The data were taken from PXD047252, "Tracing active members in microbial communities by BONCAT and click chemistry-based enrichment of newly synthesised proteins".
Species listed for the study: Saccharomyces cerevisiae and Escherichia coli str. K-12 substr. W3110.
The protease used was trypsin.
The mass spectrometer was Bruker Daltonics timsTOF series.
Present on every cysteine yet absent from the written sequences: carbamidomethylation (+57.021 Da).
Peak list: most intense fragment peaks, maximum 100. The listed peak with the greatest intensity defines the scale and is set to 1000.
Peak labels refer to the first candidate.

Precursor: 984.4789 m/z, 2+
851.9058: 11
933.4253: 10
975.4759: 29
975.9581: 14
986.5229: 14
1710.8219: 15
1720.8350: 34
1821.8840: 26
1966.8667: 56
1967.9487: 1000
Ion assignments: y16 (1710.8219), b17 (1720.8350), b18 (1821.8840), b17-H2O^2 (851.9058), p-H2O^2 (975.4759), p-NH3^2 (975.9581), p (1967.9487)
Best candidate: SGIGGADGKHGLHEYLQTQ
Assignment confidence: tentative, 60%
Measured neutral mass: 1966.943 Da